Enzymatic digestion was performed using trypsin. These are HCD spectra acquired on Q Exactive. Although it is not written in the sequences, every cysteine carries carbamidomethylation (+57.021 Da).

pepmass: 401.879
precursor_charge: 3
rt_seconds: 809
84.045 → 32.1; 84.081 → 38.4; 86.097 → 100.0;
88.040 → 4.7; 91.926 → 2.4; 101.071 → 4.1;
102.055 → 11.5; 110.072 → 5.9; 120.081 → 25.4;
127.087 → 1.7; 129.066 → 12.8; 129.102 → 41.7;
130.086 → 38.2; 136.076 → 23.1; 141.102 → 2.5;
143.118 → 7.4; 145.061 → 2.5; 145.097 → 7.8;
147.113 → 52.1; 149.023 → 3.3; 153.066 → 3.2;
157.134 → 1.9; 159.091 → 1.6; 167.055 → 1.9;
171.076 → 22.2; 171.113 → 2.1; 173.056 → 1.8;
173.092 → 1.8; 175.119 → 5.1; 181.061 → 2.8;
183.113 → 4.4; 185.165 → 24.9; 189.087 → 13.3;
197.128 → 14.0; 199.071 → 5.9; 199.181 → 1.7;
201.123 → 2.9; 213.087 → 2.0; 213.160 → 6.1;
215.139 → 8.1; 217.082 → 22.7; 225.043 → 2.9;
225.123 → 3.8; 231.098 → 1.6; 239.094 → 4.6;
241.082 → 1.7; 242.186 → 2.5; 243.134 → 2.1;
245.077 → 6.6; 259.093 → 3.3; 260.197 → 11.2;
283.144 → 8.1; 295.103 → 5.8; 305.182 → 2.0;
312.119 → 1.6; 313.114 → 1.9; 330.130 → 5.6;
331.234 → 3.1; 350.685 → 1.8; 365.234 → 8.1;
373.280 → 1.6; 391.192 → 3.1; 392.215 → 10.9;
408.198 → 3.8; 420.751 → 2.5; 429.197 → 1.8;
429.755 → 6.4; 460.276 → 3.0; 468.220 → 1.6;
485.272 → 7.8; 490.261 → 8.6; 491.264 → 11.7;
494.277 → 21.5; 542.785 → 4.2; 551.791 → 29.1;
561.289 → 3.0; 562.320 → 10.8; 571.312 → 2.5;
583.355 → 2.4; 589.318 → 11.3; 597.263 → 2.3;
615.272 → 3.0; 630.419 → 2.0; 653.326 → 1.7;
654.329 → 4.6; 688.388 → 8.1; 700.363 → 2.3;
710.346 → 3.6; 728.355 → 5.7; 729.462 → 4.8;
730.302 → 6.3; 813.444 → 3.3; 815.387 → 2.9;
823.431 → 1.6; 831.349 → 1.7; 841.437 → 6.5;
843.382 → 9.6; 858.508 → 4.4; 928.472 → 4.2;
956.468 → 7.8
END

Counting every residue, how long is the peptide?
10 residues in total.

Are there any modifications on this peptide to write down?
No, none.

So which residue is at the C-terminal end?
Residue: lysine (K).

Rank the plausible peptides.
TDEEARELLK (confidence 0.99)

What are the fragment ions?
m/z 86.10: immonium L/I
m/z 147.11: y1
m/z 129.10: y1-H2O
m/z 84.08: immonium K-NH3
m/z 130.09: y1-NH3
m/z 84.05: immonium E-H2O
m/z 551.79: y9++
m/z 217.08: b2
m/z 494.28: y8++
m/z 189.09: a2
m/z 102.06: immonium E
m/z 260.20: y2
m/z 365.23: y6++
m/z 485.27: y8-H2O++
m/z 429.76: y7++
m/z 199.07: b2-H2O
m/z 330.13: int EEA
m/z 729.46: y6
m/z 88.04: immonium D
m/z 858.51: y7
m/z 542.79: y9-H2O++
m/z 242.19: y2-H2O
m/z 420.75: y7-H2O++
m/z 831.35: b7
m/z 312.12: int EEA-H2O
m/z 373.28: y3

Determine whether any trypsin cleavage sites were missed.
Missed cleavage count: 1; located after R6.

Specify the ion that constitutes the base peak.
The signal at m/z 86.097 corresponds to immonium L/I, namely the immonium ion of leucine or isoleucine.

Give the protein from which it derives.
Large ribosomal subunit protein uL5 (rplE, A3DJI4, Acetivibrio thermocellus), residues 164 to 173 (not unique: other genes encoding it, 1).

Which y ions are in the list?
y1, y2, y3, y6, y7, y8 and y9.